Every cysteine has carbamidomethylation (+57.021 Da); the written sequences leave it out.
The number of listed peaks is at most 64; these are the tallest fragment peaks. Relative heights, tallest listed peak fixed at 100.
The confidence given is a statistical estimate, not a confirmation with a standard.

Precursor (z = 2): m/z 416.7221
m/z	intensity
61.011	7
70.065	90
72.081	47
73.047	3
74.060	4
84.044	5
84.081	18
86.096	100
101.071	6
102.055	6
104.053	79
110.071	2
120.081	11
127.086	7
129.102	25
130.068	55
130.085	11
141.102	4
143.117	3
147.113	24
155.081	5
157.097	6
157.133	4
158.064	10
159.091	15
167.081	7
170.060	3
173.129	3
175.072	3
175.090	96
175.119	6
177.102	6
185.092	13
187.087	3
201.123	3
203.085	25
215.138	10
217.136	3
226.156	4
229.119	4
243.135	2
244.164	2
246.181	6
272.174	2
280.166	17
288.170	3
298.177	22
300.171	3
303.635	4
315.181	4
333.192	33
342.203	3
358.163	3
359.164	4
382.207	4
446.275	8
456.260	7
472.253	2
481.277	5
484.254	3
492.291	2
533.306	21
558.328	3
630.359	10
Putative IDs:
#1 MAPSLWK [confident]
Modifications: none; Chemical formula: C39H61N9O9S; Theoretical neutral mass: 831.4313 Da; Mass error: -2.0 ppm; Matched intensity: 70%; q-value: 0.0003; Protein: ER membrane protein complex subunit 5 (MMGT1, Q8N4V1); Species: Homo sapiens; Neutral mass: 831.430 Da
Peak labels:
| m/z | ion |
|---|---|
| 70.065 | imm. P |
| 84.081 | imm. K-NH3 |
| 86.096 | imm. L/I |
| 104.053 | imm. M |
| 129.102 | y1-H2O+ |
| 130.085 | y1-NH3+ |
| 147.113 | y1+ |
| 157.097 | int. PS-CO |
| 159.091 | imm. W |
| 167.081 | int. PS-H2O |
| 173.129 | int. SL-CO |
| 175.090 | a2+ |
| 185.092 | int. PS |
| 201.123 | int. SL |
| 203.085 | b2+ |
| 272.174 | int. LW-CO |
| 280.166 | int. PSL-H2O |
| 298.177 | int. PSL |
| 300.171 | int. LW |
| 315.181 | y2-H2O+ |
| 333.192 | y2+ |
| 446.275 | y3+ |
| 484.254 | int. PSLW |
| 533.306 | y4+ |
| 630.359 | y5+ |

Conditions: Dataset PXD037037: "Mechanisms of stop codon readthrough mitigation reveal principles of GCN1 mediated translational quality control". The study's record names Caenorhabditis elegans and Homo sapiens. Protease: trypsin. Spectra were acquired by HCD fragmentation; the instrument was Q Exactive HF.